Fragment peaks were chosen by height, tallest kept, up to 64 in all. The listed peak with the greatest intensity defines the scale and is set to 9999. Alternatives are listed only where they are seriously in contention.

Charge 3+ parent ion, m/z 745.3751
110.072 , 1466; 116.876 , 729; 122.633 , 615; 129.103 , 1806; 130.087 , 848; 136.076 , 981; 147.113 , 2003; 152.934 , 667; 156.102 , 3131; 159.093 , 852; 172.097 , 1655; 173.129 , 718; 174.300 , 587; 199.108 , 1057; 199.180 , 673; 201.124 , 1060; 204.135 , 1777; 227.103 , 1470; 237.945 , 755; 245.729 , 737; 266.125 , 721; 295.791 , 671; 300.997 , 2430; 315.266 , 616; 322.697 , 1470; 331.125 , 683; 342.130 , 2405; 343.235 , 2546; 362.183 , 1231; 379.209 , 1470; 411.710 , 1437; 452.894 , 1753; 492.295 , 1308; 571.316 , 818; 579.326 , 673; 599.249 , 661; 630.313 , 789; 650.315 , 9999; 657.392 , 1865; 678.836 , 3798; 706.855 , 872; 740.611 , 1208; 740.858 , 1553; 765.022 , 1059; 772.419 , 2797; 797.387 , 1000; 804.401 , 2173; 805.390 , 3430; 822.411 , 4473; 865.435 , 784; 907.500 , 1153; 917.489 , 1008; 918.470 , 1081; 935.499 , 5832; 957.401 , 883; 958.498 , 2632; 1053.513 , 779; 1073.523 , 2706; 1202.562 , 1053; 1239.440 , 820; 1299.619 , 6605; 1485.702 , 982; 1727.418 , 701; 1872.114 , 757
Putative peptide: QHLLSQDLPEDWDK[Lactyl]NPVK (prob. 90%)
Chemical formula: C99H152N26O33
Calculated mass: 2233.1015 Da
Precursor error: +0.9 ppm
Bonds covered: 13 of 17
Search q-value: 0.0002
Stretches of unproven order: Q1-H2, Q6-D7, K14-N15, P16-V17
Explained peaks:
110.072 , 1466 <Imm-H>; 116.876 , 729 <none>; 122.633 , 615 <none>; 129.103 , 1806 <y1-H2O>; 130.087 , 848 <y1-NH3>; 136.076 , 981 <none>; 147.113 , 2003 <y1>; 152.934 , 667 <none>; 156.102 , 3131 <none>; 159.093 , 852 <Imm-W>; 172.097 , 1655 <none>; 173.129 , 718 <int LS-CO>; 174.300 , 587 <none>; 199.108 , 1057 <int PE-CO>; 199.180 , 673 <none>; 201.124 , 1060 <int LS>; 204.135 , 1777 <none>; 227.103 , 1470 <int PE>; 237.945 , 755 <none>; 245.729 , 737 <none>; 266.125 , 721 <b2>; 295.791 , 671 <none>; 300.997 , 2430 <none>; 315.266 , 616 <none>; 322.697 , 1470 <none>; 331.125 , 683 <int SQD>; 342.130 , 2405 <int PED>; 343.235 , 2546 <y3>; 362.183 , 1231 <b3-NH3>; 379.209 , 1470 <b3>; 411.710 , 1437 <b7²⁺>; 452.894 , 1753 <none>; 492.295 , 1308 <b4>; 571.316 , 818 <none>; 579.326 , 673 <b5>; 599.249 , 661 <none>; 630.313 , 789 <none>; 650.315 , 9999 <y10²⁺>; 657.392 , 1865 <y5>; 678.836 , 3798 <none>; 706.855 , 872 <y11²⁺>; 740.611 , 1208 <none>; 740.858 , 1553 <none>; 765.022 , 1059 <none>; 772.419 , 2797 <y6>; 797.387 , 1000 <none>; 804.401 , 2173 <b7-H2O>; 805.390 , 3430 <b7-NH3>; 822.411 , 4473 <b7>; 865.435 , 784 <none>; 907.500 , 1153 <a8>; 917.489 , 1008 <b8-H2O>; 918.470 , 1081 <b8-NH3>; 935.499 , 5832 <b8>; 957.401 , 883 <none>; 958.498 , 2632 <y7>; 1053.513 , 779 <none>; 1073.523 , 2706 <y8>; 1202.562 , 1053 <y9>; 1239.440 , 820 <none>; 1299.619 , 6605 <y10>; 1485.702 , 982 <none>; 1727.418 , 701 <none>; 1872.114 , 757 <none>

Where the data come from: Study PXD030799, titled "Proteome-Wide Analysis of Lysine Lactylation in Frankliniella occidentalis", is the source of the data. The sample derives from Frankliniella sp. BIOUG14947-G11. Experimental condition: material: whole insect; extract: anti-lactyllysine immunoaffinity enrichment. The peptides result from digestion with trypsin. Spectra were acquired by HCD fragmentation; the instrument was Q Exactive HF.